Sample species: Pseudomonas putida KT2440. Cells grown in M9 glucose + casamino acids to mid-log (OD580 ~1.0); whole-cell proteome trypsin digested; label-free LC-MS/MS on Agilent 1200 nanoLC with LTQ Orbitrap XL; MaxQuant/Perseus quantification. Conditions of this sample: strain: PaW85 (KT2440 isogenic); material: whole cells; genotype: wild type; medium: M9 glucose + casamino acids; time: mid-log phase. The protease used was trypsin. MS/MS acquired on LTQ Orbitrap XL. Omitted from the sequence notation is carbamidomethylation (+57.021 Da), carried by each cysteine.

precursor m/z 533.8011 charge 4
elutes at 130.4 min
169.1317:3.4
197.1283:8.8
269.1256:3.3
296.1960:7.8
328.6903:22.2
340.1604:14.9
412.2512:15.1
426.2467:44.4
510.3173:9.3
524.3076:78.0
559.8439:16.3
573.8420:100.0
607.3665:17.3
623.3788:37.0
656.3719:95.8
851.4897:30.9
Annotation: y7 at 656.3719, y7 2+ at 328.6903, b5 at 607.3665, b7 +PF at 851.4897, b7 2+ at 426.2467, b9 2+ +PV at 524.3076, b10 2+ +V at 573.8420, b11 2+ +V at 623.3788, internal-PV-CO at 169.1317, internal-PV at 197.1283, internal-PGN at 269.1256, internal-PVV at 296.1960, internal-PGNA at 340.1604
Likeliest peptide: RLLSHPFPVVVACPGNAVAK
Confidence: 0.90
Chemical formula: C97H158N28O24S
Mass error: +1.3 ppm
Matched intensity: 92%
Bond coverage: 6 of 19
Protein: Enoyl-CoA hydratase/isomerase family protein (PP_1845, Q88LT2)
Organism: Pseudomonas putida
Measured neutral mass: 2131.175 Da